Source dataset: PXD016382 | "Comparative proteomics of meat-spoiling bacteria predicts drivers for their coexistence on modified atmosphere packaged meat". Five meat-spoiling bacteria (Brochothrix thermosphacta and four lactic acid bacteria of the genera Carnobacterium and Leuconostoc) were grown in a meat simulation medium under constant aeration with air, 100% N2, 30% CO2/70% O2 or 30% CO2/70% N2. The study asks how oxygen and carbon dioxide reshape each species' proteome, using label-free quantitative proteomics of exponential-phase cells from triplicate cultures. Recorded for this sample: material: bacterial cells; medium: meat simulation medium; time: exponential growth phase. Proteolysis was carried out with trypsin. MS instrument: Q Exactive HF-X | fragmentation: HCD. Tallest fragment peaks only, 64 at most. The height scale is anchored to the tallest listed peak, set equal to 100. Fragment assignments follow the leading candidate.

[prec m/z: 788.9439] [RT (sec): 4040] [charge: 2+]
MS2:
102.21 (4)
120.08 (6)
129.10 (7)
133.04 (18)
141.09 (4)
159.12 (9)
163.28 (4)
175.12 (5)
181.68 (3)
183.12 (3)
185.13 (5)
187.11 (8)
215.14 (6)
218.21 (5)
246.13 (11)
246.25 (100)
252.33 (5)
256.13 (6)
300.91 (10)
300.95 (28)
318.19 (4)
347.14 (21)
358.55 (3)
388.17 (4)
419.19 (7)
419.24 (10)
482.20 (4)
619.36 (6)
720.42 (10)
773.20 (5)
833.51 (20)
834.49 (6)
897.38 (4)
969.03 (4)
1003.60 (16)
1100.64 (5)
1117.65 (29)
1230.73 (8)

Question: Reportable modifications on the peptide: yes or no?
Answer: Yes, as follows: carbamidomethylation on C3.

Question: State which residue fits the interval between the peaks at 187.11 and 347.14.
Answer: The interval measures 160.03 and matches cysteine (C) with carbamidomethylation, residue mass 160.03.

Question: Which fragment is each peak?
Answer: 133.04 is Imm-C(cam); 159.12 is a2+; 175.12 is y1+; 187.11 is b2+; 347.14 is b3+; 388.17 is internal C[Carbamidomethyl]IN; 419.24 is y3+; 619.36 is y5+; 720.42 is y6+; 833.51 is y7+; 1003.60 is y9+; 1100.64 is y10-NH3+; 1117.65 is y10+; 1230.73 is y11+

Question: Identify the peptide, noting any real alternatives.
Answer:
1. SVC[Carbamidomethyl]INGIITSILMR (confidence 99%)

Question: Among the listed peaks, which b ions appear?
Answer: b2 and b3.

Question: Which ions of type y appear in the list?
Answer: y1, y3, y5, y6, y7, y9, y10 and y11.

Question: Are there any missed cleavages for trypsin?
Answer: No missed sites.